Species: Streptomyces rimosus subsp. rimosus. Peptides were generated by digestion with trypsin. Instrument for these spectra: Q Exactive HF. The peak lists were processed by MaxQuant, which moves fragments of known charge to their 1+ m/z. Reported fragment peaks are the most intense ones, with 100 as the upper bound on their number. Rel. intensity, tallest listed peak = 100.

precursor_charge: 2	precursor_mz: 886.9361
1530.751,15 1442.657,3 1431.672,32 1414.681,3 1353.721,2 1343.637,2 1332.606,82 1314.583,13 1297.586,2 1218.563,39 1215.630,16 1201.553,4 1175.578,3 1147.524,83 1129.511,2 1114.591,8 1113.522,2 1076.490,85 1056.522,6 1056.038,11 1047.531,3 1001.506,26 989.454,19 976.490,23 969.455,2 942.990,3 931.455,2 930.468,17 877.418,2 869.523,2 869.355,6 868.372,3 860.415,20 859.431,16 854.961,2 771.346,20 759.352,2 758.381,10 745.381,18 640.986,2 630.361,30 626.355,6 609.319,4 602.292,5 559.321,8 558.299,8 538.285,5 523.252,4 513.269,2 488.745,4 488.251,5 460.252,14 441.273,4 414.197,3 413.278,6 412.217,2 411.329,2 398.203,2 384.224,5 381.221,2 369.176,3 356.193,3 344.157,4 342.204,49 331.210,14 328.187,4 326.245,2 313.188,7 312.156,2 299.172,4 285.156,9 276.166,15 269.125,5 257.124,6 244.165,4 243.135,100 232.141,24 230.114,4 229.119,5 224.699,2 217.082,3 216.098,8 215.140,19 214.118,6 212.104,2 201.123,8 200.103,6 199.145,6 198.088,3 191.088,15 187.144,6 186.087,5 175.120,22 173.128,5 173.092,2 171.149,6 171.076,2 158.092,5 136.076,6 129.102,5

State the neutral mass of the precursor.
It is 1771.858 Da, since (m/z − 1.00728) × 2 gives that value.

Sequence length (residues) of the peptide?
It has 17 residues.

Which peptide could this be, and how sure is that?
* IEVVNAASEDDAVEVGR, probability 0.99

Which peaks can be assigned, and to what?
* 175.120 = y1
* 232.141 = y2
* 331.210 = y3
* 460.252 = y4
* 559.321 = y5
* 630.361 = y6
* 745.381 = y7
* 860.415 = y8
* 989.454 = y9
* 1076.490 = y10
* 1147.524 = y11
* 1218.563 = y12
* 1332.606 = y13
* 1431.672 = y14
* 1530.751 = y15
* 243.135 = b2
* 342.204 = b3
* 441.273 = b4
* 626.355 = b6
* 1442.657 = b14
* 158.092 = y1-NH3
* 1129.511 = y11-H2O
* 1314.583 = y13-H2O
* 538.285 = b5-NH3
* 609.319 = b6-NH3
* 215.140 = a2
* 413.278 = a4
* 1414.681 = a14
* 171.149 = int(VV-CO)
* 186.087 = int(NA)
* 199.145 = int(VV)
* 201.123 = int(EV-CO)
* 212.104 = int(AAS-H2O)
* 214.118 = int(VN)
* 217.082 = int(SE)
* 229.119 = int(EV)
* 230.114 = int(AAS)
* 257.124 = int(NAA)
* 285.156 = int(VNA)
* 313.188 = int(VVN)
* 328.187 = int(EVV)
* 344.157 = int(NAAS)
* 356.193 = int(VNAA)
* 384.224 = int(VVNA)

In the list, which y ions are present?
y1, y2, y3, y4, y5, y6, y7, y8, y9, y10, y11, y12, y13, y14 and y15.